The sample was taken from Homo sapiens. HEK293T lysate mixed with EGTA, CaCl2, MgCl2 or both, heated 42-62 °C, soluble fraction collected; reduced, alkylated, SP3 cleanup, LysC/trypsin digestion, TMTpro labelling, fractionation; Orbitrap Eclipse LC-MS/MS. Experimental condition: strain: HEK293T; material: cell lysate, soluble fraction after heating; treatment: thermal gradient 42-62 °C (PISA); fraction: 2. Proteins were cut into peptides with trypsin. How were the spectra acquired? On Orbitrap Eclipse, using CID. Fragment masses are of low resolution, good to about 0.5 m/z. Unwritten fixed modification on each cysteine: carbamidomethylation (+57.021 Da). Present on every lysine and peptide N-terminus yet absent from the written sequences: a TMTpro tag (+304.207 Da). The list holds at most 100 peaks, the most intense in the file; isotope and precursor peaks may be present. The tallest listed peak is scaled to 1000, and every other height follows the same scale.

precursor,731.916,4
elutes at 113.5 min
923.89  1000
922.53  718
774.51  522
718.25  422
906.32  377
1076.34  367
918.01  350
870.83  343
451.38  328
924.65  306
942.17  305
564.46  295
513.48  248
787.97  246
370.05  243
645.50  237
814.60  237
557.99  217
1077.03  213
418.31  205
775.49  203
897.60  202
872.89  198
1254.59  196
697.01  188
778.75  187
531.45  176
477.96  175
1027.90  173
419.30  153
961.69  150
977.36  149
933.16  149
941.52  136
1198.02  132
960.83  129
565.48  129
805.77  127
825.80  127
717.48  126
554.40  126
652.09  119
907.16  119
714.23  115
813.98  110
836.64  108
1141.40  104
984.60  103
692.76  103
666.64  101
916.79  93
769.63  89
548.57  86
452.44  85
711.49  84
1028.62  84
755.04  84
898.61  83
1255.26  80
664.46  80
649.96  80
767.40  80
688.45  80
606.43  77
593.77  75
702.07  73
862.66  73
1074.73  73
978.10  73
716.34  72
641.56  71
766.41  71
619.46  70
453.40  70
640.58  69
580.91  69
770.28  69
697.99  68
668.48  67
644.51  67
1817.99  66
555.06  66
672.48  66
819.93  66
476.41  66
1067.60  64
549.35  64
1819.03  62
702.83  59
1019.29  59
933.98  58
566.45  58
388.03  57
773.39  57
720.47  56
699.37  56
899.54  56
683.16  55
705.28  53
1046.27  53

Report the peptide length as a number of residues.
It has 22 residues.

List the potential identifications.
#1 IINEPTAAAIAYGLDRTGKGER (near certain)

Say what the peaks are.
476.41 (y6^2), 554.40 (y7^2), 668.48 (y9^2), 697.01 (y10^2), 778.75 (y11^2), 813.98 (y12^2), 870.83 (y13^2), 580.91 (y13^3), 906.32 (y14^2), 941.52 (y15^2), 977.36 (y16^2), 652.09 (y16^3), 1027.90 (y17^2), 1076.34 (y18^2), 1198.02 (y20^2), 1254.59 (y21^2), 836.64 (y21^3), 418.31 (b1), 531.45 (b2), 645.50 (b3), 774.51 (b4), 557.99 (b8^2), 1817.99 (b15), 918.01 (b21^3), 769.63 (y11-H2O^2), 513.48 (b2-H2O or y11-H2O^3), 775.49 (b4+i), 1819.03 (b15+i)